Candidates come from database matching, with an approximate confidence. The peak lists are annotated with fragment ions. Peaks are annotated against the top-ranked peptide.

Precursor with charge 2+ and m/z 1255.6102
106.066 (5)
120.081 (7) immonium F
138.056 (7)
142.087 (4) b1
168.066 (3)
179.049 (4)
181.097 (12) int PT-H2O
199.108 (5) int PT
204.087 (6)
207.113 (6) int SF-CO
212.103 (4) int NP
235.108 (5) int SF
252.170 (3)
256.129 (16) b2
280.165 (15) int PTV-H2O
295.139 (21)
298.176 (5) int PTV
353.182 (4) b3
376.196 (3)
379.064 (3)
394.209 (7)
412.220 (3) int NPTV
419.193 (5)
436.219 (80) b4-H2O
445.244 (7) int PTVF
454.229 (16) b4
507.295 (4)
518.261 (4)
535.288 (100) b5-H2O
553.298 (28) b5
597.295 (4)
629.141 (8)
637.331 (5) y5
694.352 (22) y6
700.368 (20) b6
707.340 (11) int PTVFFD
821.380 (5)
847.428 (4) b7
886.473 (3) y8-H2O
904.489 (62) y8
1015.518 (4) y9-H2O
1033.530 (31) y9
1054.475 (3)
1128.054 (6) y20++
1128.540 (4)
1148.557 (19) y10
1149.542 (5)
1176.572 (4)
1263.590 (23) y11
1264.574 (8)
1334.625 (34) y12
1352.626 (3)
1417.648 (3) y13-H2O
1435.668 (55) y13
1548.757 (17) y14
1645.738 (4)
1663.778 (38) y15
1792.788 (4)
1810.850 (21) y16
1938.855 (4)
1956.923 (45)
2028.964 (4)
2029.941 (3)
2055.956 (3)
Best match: (+42.01)-VNPTVFFDITADDEPLGRVSFE
Conf.: very strong
Monoisotopic mass: 2509.2013 Da; Mass error: +1.8 ppm; Explained intensity: 79%; Bonds covered: 16 of 21; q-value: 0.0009; Protein match: Peptidyl-prolyl cis-trans isomerase A (Ppia, P17742); Location: 2-23; Protein's organism: Mus musculus; Stretches of unproven order: P15-L16, R18-E22

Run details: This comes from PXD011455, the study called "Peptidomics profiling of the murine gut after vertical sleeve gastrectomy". Species sampled: Mus musculus. The sample: extract: 80% acetonitrile supernatant, HLB solid phase extraction, reduced and alkylated peptides. The peptides under study were measured in the absence of a protease digestion step. Data were collected on Q Exactive.